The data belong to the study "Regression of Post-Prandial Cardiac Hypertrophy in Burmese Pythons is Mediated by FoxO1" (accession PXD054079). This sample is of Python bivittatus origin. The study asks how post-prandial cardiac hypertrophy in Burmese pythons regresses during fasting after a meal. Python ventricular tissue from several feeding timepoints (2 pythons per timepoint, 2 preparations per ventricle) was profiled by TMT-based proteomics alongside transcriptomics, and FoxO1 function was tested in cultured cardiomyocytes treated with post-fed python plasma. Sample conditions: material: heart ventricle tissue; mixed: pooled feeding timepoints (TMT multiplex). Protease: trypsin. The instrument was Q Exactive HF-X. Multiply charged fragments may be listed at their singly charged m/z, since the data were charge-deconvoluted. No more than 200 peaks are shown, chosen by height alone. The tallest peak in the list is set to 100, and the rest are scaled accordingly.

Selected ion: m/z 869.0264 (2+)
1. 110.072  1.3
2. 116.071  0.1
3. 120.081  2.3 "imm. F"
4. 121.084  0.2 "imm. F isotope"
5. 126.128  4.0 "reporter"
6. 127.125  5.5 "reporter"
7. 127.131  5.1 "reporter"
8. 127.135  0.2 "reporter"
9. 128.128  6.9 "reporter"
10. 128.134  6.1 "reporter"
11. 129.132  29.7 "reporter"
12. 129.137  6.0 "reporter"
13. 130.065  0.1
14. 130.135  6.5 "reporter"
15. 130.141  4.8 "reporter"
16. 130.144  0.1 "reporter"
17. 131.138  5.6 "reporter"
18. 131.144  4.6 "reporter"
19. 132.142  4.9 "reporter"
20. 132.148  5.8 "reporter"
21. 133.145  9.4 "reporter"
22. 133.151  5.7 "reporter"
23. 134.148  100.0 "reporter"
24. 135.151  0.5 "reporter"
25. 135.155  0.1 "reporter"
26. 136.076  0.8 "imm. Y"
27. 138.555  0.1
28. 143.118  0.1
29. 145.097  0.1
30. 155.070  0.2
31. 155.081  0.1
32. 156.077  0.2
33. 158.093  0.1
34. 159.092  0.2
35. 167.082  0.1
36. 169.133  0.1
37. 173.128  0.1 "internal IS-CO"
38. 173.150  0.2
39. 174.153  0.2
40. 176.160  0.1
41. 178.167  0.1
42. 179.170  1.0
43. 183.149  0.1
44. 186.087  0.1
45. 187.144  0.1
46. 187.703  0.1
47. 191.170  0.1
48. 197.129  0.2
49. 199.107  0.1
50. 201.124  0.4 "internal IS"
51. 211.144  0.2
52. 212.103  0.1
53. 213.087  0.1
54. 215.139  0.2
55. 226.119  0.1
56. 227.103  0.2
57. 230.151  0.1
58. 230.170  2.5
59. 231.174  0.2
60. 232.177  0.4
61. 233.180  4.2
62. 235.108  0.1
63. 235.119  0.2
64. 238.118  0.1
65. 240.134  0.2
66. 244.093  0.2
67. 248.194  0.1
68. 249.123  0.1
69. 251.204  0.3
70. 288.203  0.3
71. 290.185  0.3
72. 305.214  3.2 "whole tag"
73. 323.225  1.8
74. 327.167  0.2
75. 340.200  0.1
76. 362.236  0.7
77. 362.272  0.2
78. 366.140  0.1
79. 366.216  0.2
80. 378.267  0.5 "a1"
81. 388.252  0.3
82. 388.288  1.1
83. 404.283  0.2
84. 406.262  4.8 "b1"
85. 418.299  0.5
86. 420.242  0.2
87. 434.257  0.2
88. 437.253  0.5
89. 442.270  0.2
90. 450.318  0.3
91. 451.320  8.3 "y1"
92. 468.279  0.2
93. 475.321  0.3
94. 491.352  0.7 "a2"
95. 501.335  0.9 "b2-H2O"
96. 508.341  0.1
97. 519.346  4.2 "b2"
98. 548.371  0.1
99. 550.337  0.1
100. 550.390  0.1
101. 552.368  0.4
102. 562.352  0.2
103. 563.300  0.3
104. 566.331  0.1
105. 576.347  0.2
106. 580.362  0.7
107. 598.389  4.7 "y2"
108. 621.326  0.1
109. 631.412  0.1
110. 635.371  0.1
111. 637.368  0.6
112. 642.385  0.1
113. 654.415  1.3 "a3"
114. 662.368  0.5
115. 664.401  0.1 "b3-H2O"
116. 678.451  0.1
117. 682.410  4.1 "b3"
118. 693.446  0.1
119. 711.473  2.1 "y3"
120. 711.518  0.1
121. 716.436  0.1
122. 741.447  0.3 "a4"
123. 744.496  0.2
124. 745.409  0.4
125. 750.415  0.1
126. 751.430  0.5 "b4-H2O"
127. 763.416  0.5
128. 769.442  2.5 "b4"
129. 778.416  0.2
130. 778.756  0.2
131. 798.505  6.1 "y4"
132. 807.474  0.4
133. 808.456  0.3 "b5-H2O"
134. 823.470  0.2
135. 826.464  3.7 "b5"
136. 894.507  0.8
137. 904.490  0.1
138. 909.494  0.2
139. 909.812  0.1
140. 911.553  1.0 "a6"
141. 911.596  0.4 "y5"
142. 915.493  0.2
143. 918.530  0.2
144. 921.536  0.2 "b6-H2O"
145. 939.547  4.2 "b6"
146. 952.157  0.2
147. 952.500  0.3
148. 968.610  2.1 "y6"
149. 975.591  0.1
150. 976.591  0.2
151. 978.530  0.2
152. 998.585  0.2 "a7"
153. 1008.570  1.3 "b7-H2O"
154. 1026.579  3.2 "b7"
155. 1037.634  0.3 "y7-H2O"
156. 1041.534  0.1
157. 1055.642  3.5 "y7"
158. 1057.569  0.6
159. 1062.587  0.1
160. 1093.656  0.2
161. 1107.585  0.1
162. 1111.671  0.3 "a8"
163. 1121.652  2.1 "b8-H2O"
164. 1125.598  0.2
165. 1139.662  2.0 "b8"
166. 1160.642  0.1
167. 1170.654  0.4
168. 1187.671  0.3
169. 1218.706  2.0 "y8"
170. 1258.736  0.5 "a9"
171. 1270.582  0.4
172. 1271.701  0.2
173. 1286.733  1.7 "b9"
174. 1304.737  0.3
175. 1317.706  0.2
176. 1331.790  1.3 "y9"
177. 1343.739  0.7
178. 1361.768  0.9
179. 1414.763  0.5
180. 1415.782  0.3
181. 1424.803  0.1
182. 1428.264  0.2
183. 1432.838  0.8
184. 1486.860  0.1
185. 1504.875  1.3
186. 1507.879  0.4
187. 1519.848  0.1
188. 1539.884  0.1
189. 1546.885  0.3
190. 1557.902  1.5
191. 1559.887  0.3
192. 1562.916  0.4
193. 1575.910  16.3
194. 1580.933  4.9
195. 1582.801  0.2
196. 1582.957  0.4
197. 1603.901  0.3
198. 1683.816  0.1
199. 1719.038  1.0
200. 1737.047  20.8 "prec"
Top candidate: (tmtpro)-TLYSGISLFK(tmtpro)
P(correct): 99%
Mods: a TMTpro tag on the N-terminus and a TMTpro tag on K10
Error: +0.7 ppm
Intensity explained: 82%
Backbone bonds with an ion: 9 of 9
Protein: Asporin (ASPN, A0A9F2N0H5)
Protein positions: 338-347
Protein's organism: Python bivittatus
Order not shown by the fragments: none